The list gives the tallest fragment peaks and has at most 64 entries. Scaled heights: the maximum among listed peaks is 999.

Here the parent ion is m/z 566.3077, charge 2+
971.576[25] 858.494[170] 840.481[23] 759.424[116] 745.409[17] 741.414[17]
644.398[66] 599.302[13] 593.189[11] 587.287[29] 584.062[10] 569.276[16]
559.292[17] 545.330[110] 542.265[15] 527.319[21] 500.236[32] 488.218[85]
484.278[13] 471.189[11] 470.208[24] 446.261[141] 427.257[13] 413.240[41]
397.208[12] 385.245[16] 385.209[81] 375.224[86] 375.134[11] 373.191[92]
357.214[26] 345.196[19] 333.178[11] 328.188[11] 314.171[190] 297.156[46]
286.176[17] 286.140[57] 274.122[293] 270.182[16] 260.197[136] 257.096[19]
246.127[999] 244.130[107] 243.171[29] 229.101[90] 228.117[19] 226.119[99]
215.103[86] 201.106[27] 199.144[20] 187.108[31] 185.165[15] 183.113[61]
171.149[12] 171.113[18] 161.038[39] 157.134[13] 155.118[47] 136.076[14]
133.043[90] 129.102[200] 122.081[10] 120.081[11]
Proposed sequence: C(cam)LVDVVADKL
Probability correct: 0.99
Modified residues: carbamidomethylation on C1
Precursor error: +0.3 ppm
Backbone bonds with an ion: 8 of 9
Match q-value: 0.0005
Taxon: Caenorhabditis elegans
Observed mass: 1130.601 Da
Assignments: 246.13: a2, 274.12: b2, 314.17: VDV internal, 858.49: y8, 446.26: y4, 260.20: y2, 759.42: y7, 545.33: y5, 244.13: DK internal, 373.19: b3, 133.04: a1, 375.22: y3, 215.10: VD internal, 488.22: b4, 385.21: DVVA internal, 644.40: y6, 286.14: VAD internal, 413.24: VDVV internal, 187.11: VD-28 internal, 587.29: b5, 243.17: y2-17, 357.21: y3-18, 971.58: y9, 470.21: b4-18, 840.48: y8-18, 527.32: y5-18, 199.14: VV internal, 345.20: a3, 171.11: VA internal, 741.41: y7-18, 559.29: a5, 270.18: VVA internal, 569.28: b5-18, 427.26: LVDV internal, 171.15: VV-28 internal, 328.19: LVD internal

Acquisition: Sample organism: Caenorhabditis elegans. The digest was prepared with chymotrypsin.